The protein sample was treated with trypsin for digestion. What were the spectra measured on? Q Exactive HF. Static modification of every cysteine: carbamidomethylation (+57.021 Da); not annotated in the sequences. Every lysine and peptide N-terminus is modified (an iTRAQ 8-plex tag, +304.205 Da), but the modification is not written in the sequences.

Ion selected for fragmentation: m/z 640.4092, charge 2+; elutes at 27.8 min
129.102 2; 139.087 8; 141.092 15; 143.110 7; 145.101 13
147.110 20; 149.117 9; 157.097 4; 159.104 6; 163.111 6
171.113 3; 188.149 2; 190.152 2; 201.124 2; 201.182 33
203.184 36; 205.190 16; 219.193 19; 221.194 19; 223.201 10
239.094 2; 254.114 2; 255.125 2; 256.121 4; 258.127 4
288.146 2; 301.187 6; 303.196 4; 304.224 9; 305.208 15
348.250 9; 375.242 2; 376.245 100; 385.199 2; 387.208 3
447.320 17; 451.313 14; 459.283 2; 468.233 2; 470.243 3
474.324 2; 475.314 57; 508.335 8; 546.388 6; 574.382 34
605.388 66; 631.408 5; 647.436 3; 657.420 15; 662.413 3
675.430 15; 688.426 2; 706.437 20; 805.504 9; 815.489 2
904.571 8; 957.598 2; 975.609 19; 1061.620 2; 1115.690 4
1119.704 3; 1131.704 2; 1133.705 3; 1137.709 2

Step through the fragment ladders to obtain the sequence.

At charge 2+, a precursor m/z of 640.4092 gives a neutral mass of 1278.804 Da.

Beginning at water plus a proton (19.018), read the y ions from the C-terminus:
y1 451.313: +432.295 = K(+304.21)
y2 508.335: +57.022 = G
y3 605.388: +97.053 = P
y4 706.437: +101.049 = T
y5 805.504: +99.067 = V
y6 904.571: +99.067 = V
Spacing between the final y ion and MH+: 375.24 = A with the terminal +304.21

The b ions, taken from the N-terminus, build up from a proton (1.007):
b1 376.245: +375.238 = A with the terminal +304.21
b2 475.314: +99.069 = V
b3 574.382: +99.068 = V
b4 675.430: +101.048 = T
Subtract the last b ion from the whole peptide (MH+, less water): 586.37 = a gap that this step does not resolve

The peptide matched here is AVVTPGK; its mass is calculated as 1278.812 Da.

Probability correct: 99%
What each peak is:
451.313  y1
508.335  y2
605.388  y3
706.437  y4
805.504  y5
904.571  y6
376.245  b1
475.314  b2
574.382  b3
675.430  b4
688.426  y4-H2O
657.420  b4-H2O
348.250  a1
447.320  a2
546.388  a3
647.436  a4
631.408  p-H2O++
201.124  int. VT
305.208  intact tag